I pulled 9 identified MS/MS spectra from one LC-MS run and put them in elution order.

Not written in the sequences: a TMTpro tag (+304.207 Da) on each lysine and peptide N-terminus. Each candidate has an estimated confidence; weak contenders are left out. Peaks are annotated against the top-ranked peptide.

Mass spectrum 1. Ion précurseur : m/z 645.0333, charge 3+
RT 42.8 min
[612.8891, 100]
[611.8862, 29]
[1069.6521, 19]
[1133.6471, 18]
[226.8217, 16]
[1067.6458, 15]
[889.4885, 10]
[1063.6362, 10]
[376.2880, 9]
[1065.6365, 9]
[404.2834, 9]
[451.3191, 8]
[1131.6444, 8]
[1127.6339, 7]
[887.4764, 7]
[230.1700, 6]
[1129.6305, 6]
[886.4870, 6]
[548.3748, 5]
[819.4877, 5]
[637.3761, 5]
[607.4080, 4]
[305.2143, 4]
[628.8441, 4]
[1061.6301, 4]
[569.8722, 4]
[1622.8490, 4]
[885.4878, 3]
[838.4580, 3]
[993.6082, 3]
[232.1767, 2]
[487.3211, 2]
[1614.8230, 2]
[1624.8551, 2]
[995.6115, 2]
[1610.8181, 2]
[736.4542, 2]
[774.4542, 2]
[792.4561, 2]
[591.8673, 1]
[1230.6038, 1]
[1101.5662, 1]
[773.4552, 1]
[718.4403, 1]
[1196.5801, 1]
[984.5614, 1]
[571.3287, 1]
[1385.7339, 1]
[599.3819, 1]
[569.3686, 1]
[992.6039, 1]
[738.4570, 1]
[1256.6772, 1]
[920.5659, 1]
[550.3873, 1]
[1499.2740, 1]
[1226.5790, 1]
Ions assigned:
- y1, 451.3191
- y2, 548.3748
- intact tag, 305.2143
- b6^2+, 628.8441
- y4, 792.4561
- y8, 1196.5801
- b5^2+, 571.3287
- b7, 1385.7339
- b6, 1256.6772
Proposed peptide: KAMSDDEPK
Chance of being right: 90%
Error: -1.4 ppm | Bond coverage: 5 of 8

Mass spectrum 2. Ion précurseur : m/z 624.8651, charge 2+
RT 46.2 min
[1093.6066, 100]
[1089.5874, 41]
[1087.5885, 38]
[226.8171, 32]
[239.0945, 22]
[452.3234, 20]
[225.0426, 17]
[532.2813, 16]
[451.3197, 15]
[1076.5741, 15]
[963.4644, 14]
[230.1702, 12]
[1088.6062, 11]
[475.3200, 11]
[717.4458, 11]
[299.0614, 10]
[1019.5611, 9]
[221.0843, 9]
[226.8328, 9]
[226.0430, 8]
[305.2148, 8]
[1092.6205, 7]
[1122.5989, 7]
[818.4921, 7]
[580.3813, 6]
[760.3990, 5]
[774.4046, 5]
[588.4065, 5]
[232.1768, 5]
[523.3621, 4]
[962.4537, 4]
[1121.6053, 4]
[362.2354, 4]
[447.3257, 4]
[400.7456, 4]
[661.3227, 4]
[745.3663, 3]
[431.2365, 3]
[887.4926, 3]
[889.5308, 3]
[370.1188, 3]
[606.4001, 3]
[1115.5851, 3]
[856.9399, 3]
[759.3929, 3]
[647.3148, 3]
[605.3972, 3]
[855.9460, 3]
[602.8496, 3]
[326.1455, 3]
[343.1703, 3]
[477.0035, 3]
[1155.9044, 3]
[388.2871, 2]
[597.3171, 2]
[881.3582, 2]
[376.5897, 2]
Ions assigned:
- y5, 532.2813
- b2, 475.3200
- b4, 717.4458
- intact tag, 305.2148
- b5, 818.4921
- y7, 774.4046
- b3, 588.4065
- b1, 362.2354
- a2, 447.3257
- y6, 661.3227
- y4, 431.2365
- y8, 887.4926
- b6, 889.5308
- y3-NH3, 343.1703
Proposed peptide: GIIETAQGR
Chance of being right: 90%
Error: -0.2 ppm | Bond coverage: 6 of 8

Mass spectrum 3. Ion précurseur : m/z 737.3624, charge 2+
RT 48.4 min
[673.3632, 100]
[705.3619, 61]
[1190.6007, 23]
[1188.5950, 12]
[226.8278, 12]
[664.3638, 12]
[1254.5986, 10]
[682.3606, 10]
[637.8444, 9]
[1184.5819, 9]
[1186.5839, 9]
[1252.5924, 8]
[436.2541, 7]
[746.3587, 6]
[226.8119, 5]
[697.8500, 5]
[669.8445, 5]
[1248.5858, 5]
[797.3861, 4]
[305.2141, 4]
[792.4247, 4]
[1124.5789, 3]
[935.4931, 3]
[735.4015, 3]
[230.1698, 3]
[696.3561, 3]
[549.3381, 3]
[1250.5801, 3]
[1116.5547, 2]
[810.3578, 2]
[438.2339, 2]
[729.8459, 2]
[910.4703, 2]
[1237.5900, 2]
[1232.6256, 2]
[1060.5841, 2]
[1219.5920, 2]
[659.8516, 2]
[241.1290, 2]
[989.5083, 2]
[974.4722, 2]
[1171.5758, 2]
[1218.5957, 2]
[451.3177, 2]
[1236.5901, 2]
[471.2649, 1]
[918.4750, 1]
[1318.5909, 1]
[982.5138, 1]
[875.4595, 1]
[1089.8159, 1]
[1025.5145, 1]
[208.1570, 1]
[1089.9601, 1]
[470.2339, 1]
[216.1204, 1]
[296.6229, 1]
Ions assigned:
- precursor-CH4SO^2+, 705.3619
- b3, 664.3638
- b1, 436.2541
- y7-CH4SO, 746.3587
- intact tag, 305.2141
- b5, 792.4247
- b4, 735.4015
- b2, 549.3381
- y7, 810.3578
- b7-CH4SO, 989.5083
- y9-CH4SO, 974.4722
- y4-CH4SO, 471.2649
- b6-CH4SO, 875.4595
Proposed peptide: MLDAGM(ox)NVM(ox)R
Chance of being right: 90%
Error: -0.5 ppm | Bond coverage: 5 of 9

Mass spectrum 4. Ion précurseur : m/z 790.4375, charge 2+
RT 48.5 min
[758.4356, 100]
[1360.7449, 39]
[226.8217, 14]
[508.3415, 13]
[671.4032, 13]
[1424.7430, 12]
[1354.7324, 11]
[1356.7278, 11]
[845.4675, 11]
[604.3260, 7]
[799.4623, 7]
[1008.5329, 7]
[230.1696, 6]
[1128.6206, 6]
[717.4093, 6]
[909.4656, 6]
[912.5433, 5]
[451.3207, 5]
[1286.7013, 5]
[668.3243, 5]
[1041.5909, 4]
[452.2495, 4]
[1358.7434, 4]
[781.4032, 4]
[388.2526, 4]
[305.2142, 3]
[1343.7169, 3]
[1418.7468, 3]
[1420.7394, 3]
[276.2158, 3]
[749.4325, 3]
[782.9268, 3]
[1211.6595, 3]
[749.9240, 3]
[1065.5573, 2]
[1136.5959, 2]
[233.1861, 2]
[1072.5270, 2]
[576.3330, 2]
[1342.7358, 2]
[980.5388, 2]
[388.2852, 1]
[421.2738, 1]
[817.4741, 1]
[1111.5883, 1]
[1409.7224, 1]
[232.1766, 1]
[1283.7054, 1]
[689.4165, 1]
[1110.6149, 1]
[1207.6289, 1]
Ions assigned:
- precursor-CH4SO^2+, 758.4356
- y2, 508.3415
- y3, 671.4032
- b5-CH4SO, 845.4675
- b3-CH4SO, 604.3260
- y4, 799.4623
- b6-CH4SO, 1008.5329
- y7, 1128.6206
- b4-CH4SO, 717.4093
- b5, 909.4656
- y5, 912.5433
- y1, 451.3207
- b3, 668.3243
- y6, 1041.5909
- b1, 452.2495
- b4, 781.4032
- intact tag, 305.2142
- b7-CH4SO, 1065.5573
- b6, 1072.5270
- y7-NH3, 1111.5883
- y7-H2O, 1110.6149
Proposed peptide: M(ox)SELQYGK
Chance of being right: 99%
Error: +2.0 ppm | Bond coverage: 7 of 7

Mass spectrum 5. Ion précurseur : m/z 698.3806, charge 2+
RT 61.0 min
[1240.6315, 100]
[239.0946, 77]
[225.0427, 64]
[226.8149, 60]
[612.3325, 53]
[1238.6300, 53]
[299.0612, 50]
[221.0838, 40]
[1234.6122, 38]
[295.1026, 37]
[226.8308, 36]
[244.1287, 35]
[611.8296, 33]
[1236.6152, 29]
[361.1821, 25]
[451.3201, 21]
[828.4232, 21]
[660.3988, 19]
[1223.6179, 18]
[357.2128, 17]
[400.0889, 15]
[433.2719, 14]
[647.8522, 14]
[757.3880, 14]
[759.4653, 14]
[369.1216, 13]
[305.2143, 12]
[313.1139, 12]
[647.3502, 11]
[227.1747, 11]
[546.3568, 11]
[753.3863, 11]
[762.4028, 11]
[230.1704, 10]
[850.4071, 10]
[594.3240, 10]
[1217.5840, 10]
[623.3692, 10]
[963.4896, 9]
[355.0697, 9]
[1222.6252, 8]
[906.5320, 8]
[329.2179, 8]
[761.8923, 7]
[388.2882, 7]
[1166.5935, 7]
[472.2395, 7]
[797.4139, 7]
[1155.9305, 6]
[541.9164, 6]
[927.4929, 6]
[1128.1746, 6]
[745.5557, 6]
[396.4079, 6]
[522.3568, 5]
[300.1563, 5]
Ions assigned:
- y3, 361.1821
- b3, 660.3988
- b1, 433.2719
- b4, 759.4653
- intact tag, 305.2143
- b2, 546.3568
- y7, 850.4071
- y8, 963.4896
- b5, 906.5320
Proposed peptide: QLNVFEGER
Chance of being right: 90%
Error: -0.9 ppm | Bond coverage: 6 of 8

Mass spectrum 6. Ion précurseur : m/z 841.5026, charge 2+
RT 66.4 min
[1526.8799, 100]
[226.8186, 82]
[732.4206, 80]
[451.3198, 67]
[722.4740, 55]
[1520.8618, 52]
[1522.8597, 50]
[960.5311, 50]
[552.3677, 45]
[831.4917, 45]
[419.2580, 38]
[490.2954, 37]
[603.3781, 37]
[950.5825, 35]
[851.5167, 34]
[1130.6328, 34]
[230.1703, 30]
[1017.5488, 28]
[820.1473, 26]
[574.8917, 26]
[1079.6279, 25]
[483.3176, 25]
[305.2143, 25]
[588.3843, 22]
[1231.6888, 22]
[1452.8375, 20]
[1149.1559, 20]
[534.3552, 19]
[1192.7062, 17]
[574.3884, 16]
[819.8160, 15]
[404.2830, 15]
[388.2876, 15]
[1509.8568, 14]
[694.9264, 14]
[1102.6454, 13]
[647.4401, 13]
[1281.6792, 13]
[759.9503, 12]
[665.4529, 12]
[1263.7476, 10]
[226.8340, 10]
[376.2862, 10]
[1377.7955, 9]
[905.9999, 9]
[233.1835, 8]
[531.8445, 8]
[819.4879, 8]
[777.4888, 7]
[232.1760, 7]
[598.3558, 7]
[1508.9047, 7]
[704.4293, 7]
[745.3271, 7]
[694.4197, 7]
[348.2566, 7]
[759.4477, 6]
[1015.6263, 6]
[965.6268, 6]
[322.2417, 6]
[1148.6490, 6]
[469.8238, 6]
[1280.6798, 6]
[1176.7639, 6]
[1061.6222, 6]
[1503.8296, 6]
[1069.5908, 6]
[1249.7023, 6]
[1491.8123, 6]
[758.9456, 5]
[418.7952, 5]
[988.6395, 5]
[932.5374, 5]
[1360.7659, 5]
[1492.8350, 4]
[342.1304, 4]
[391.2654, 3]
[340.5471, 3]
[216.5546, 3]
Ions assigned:
- b4, 732.4206
- y1, 451.3198
- y4, 722.4740
- b6, 960.5311
- y2, 552.3677
- b5, 831.4917
- b1, 419.2580
- b2, 490.2954
- b3, 603.3781
- y6, 950.5825
- y5, 851.5167
- b8, 1130.6328
- b7, 1017.5488
- y7, 1079.6279
- intact tag, 305.2143
- b9, 1231.6888
- y2-H2O, 534.3552
- y8, 1192.7062
- a8, 1102.6454
- y3-H2O, 647.4401
- y3, 665.4529
- y9, 1263.7476
- a4, 704.4293
- y7-H2O, 1061.6222
- a6, 932.5374
- a1, 391.2654
Proposed peptide: NALEVEGLTK
Chance of being right: 99%
Error: -0.0 ppm | Bond coverage: 9 of 9

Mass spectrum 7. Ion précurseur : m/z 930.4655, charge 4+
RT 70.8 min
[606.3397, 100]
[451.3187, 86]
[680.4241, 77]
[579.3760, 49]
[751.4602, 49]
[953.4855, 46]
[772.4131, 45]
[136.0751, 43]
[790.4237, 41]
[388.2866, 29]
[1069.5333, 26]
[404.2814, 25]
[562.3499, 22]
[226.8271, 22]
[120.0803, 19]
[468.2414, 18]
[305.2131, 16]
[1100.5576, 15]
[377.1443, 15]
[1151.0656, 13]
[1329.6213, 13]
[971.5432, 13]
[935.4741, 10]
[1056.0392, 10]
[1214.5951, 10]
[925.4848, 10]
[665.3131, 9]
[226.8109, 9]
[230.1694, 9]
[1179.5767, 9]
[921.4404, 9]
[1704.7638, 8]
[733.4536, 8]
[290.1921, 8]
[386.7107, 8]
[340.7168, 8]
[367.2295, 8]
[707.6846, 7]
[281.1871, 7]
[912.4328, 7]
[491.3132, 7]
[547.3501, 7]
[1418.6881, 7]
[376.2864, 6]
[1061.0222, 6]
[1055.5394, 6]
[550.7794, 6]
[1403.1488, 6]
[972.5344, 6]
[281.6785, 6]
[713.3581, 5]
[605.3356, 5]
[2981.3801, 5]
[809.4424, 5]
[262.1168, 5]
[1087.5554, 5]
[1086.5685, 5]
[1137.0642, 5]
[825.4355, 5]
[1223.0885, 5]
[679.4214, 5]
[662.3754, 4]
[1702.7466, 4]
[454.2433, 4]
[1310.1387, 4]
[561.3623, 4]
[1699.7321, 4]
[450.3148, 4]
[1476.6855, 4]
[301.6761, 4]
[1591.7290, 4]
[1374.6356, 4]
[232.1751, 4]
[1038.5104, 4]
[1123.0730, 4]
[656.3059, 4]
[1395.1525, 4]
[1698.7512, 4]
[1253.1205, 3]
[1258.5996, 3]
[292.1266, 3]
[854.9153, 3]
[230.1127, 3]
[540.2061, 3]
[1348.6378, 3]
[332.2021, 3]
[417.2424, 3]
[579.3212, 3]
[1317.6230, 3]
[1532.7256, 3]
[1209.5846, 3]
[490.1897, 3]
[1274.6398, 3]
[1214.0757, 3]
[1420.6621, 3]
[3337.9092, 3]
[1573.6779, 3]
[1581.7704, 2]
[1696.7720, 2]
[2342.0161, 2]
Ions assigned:
- b3, 606.3397
- y1, 451.3187
- y3, 680.4241
- y2, 579.3760
- y4, 751.4602
- b6, 953.4855
- b5-H2O, 772.4131
- imm(Y), 136.0751
- b5, 790.4237
- b13^2+, 1069.5333
- b1, 404.2814
- y2-NH3, 562.3499
- imm(F), 120.0803
- intact tag, 305.2131
- b7, 1100.5576
- internal-FND, 377.1443
- b14^2+, 1151.0656
- b9, 1329.6213
- y6, 971.5432
- b6-H2O, 935.4741
- y14-NH3^2+, 1056.0392
- b8, 1214.5951
- b15^2+, 1179.5767
- y4-H2O, 733.4536
- y2^2+, 290.1921
- y3^2+, 340.7168
- y4-H2O^2+, 367.2295
- b2, 491.3132
- internal-NK, 547.3501
- a1, 376.2864
- b13-NH3^2+, 1061.0222
- b20^2+, 1403.1488
- y2-NH3^2+, 281.6785
- internal-FDNK, 809.4424
- internal-FN, 262.1168
- y7, 1086.5685
- internal-DNKY, 825.4355
- b16^2+, 1223.0885
- internal-DNK, 662.3754
- y18^2+, 1310.1387
- y2-H2O, 561.3623
- b10, 1476.6855
- b11, 1591.7290
- b19^2+, 1374.6356
- y17^2+, 1253.1205
- internal-GYA, 292.1266
- internal-TQ, 230.1127
- internal-YFND, 540.2061
- y3-NH3^2+, 332.2021
- y9, 1274.6398
- b16-H2O^2+, 1214.0757
- y12, 1581.7704
Proposed peptide: VSDPSYFNDFDNKYGSSTDGYATQK
Chance of being right: 99%
Error: +2.0 ppm | Bond coverage: 21 of 24

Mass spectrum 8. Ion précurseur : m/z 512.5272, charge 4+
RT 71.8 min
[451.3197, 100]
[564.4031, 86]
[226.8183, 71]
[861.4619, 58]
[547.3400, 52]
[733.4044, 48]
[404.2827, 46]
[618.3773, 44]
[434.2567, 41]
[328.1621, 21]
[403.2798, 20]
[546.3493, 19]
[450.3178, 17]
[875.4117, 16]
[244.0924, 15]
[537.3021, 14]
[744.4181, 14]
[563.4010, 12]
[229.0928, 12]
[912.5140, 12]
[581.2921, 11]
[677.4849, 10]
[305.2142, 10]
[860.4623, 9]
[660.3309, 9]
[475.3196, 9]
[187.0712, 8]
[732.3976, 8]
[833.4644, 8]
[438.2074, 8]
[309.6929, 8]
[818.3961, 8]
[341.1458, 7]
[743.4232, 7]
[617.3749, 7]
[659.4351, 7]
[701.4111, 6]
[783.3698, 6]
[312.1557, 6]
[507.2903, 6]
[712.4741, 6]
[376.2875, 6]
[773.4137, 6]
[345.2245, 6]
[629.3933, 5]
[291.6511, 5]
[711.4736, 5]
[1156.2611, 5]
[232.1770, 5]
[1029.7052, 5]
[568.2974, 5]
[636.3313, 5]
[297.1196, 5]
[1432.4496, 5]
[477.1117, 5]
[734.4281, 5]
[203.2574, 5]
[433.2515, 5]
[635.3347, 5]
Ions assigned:
- b1, 404.2827
- b3, 546.3493
- y8, 875.4117
- intact tag, 305.2142
- b2, 475.3196
- y8^2+, 438.2074
- y7, 818.3961
- b4, 659.4351
- a1, 376.2875
- y5, 568.2974
Proposed peptide: VAALEGDVLGSYQHGAR
Chance of being right: 90%
Error: -1.1 ppm | Bond coverage: 7 of 16

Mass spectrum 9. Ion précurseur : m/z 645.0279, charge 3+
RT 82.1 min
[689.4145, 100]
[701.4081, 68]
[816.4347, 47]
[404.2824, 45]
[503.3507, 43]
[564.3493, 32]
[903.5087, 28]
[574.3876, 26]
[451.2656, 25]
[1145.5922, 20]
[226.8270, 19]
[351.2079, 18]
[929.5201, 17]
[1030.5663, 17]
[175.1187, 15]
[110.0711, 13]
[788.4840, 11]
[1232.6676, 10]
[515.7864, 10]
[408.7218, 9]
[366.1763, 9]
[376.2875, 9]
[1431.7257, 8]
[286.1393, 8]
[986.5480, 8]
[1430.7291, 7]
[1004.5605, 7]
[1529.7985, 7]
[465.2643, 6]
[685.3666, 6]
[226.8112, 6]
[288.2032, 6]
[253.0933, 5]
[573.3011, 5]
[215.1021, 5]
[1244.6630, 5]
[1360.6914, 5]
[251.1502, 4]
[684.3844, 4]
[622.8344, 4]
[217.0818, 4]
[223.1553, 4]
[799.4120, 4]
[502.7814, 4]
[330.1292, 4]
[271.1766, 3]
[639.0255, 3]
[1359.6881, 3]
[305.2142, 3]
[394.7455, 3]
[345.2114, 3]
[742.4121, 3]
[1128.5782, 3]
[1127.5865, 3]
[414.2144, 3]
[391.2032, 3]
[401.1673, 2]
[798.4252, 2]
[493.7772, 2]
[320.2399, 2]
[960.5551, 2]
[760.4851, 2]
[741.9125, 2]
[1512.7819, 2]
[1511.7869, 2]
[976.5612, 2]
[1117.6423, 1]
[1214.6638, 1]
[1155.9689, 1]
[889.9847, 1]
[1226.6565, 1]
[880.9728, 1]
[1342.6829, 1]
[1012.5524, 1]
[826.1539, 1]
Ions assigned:
- b4, 689.4145
- y5, 701.4081
- y6, 816.4347
- b1, 404.2824
- b2, 503.3507
- y4, 564.3493
- b6, 903.5087
- b3, 574.3876
- y3, 451.2656
- y9, 1145.5922
- y5^2+, 351.2079
- y7, 929.5201
- y8, 1030.5663
- y1, 175.1187
- imm(H), 110.0711
- b5, 788.4840
- b9, 1232.6676
- y8^2+, 515.7864
- y6^2+, 408.7218
- internal-LDH, 366.1763
- a1, 376.2875
- y12 isotope, 1431.7257
- internal-VAD, 286.1393
- b7-H2O, 986.5480
- y12, 1430.7291
- b7, 1004.5605
- y13, 1529.7985
- y7^2+, 465.2643
- b10^2+, 685.3666
- y2, 288.2032
- internal-DH, 253.0933
- y9^2+, 573.3011
- internal-DV, 215.1021
- y10, 1244.6630
- y11 isotope, 1360.6914
- internal-HL, 251.1502
- y5-NH3, 684.3844
- y10^2+, 622.8344
- internal-DT, 217.0818
- internal-HL-CO, 223.1553
- y6-NH3, 799.4120
- internal-DVD, 330.1292
- y2-NH3, 271.1766
- precursor-H2O^3+, 639.0255
- y11, 1359.6881
- intact tag, 305.2142
- b11^2+ isotope, 742.4121
- y9-H2O, 1127.5865
- internal-HLY, 414.2144
- internal-ADVD, 401.1673
- y6-H2O, 798.4252
- a5, 760.4851
- b11^2+, 741.9125
- y13-H2O isotope, 1512.7819
- y13-H2O, 1511.7869
- a7, 976.5612
- b8, 1117.6423
- b9-H2O, 1214.6638
- y10-H2O, 1226.6565
- y8-H2O, 1012.5524
Proposed peptide: VVADVDTLDHLYLR
Chance of being right: 99%
Error: -1.2 ppm | Bond coverage: 13 of 13

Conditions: Protein cleavage by trypsin. MS instrument: Orbitrap Fusion Lumos.